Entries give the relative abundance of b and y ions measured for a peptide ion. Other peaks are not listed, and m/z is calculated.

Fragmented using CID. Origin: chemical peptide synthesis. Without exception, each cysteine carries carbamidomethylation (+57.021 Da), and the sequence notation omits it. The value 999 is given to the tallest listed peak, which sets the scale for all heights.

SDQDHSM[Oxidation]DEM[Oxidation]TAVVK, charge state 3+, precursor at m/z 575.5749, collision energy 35
203.066	150	b2
246.181	110	y2
331.125	20	b3
332.689	30	y6++
345.250	70	y3
397.210	50	y7++
409.143	50	b7++
416.287	100	y4
446.152	40	b4
454.723	60	y8++
466.656	210	b8++
517.334	340	y5
528.241	40	y9++
531.177	180	b9++
583.211	20	b5
604.695	110	b10++
640.286	110	y11++
655.219	40	b11++
664.370	509	y6
670.243	20	b6
690.738	130	b12++
697.800	370	y12++
740.272	190	b13++
761.829	999	y13++
789.806	120	b14++
793.412	100	y7
817.278	80	b7
819.343	170	y14++
908.439	130	y8
932.305	80	b8
1061.348	20	b9

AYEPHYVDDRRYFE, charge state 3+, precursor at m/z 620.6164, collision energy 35
235.108	80	b2
364.150	20	b3
385.701	120	y5++
443.214	549	y6++
550.262	10	y8++
598.262	30	b5
631.794	10	y9++
700.323	40	y10++
701.829	10	b11++
748.849	999	y11++
770.394	20	y5
813.371	380	y12++
894.902	30	y13++
975.421	130	b8
1090.448	20	b9

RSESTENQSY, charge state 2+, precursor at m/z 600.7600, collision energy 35
182.081	160	y1
244.140	10	b2
269.113	360	y2
373.183	40	b3
397.172	60	y3
402.678	40	b7++
460.215	80	b4
466.707	70	b8++
510.223	999	b9++
511.215	659	y4
561.263	150	b5
640.257	20	y5
690.305	300	b6
741.305	20	y6
804.348	140	b7
828.337	30	y7
932.407	589	b8
957.380	20	y8
1019.439	290	b9

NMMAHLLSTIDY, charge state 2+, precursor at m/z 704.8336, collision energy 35
246.091	40	b2
297.108	490	y2
377.131	50	b3
406.201	20	b7++
410.192	120	y3
448.168	20	b4
500.241	110	b9++
511.240	130	y4
516.772	20	y9++
556.783	759	b10++
582.292	20	y10++
585.227	60	b5
598.272	400	y5
614.297	869	b11++
647.812	30	y11++
698.311	20	b6
811.395	999	b7
824.440	20	y7
898.427	310	b8
961.499	40	y8
999.475	260	b9
1032.536	80	y9
1112.559	589	b10
1163.577	120	y10
1227.586	120	b11

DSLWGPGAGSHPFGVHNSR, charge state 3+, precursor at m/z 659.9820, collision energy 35
316.150	30	b3
457.236	30	y8++
502.230	80	b4
559.251	60	b5
597.792	90	y11++
633.310	20	y12++
710.347	420	y14++
738.858	999	y15++
784.362	10	b8
831.898	559	y16++
888.440	30	y17++

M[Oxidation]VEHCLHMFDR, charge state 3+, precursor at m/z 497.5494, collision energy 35
175.119	138	y1
219.111	241	y3++
247.111	103	b2
353.160	207	y5++
376.154	138	b3
393.667	138	b6++
409.703	207	y6++
437.214	276	y3
462.197	551	b7++
489.718	207	y7++
513.213	69	b4
527.717	103	b8++
558.247	999	y8++
568.255	655	y4
601.251	69	b9++
622.769	758	y9++
658.765	551	b10++
672.303	344	y10++
673.243	69	b5
705.314	207	y5
786.327	241	b6
818.398	69	y6
978.428	69	y7

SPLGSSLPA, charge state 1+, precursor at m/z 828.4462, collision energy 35
355.198	55	b4
442.230	44	b5
529.262	55	b6
531.277	22	y6
642.346	999	b7
739.398	100	b8